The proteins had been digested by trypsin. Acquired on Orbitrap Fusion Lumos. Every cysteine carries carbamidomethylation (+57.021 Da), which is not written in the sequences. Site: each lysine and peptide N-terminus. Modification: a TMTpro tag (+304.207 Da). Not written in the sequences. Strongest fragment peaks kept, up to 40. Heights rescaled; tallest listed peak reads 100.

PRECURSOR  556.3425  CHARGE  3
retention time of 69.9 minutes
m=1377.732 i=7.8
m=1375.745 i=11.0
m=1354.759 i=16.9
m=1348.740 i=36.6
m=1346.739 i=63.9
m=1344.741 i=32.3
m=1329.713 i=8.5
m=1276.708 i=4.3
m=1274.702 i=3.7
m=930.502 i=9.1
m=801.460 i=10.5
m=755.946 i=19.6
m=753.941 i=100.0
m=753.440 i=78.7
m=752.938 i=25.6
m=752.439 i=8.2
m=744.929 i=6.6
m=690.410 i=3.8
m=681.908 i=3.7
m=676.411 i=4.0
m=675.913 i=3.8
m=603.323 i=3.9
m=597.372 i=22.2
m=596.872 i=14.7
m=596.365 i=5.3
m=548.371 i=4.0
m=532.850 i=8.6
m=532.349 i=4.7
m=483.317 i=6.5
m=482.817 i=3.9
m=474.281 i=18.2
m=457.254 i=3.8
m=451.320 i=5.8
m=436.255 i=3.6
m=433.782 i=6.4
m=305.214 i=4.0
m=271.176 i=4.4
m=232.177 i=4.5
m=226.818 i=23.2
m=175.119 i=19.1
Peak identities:
mz,ion
175.119,y1
271.176,y2-NH3
305.214,intact tag
433.782,b2 2+
457.254,y3-NH3
474.281,y3
483.317,b3 2+
532.850,b4 2+
597.372,b5 2+
603.323,y4
690.410,b6 2+
801.460,y6
930.502,y7
Peptide candidates:
1) KEVVEWLR [near certain]
Mods: only the fixed ones
Formula: C65[13C]14H129N15[15N]4O19
Theoretical neutral mass: 1666.0063 Da
Precursor error: -0.4 ppm
Bond coverage: 7 of 7
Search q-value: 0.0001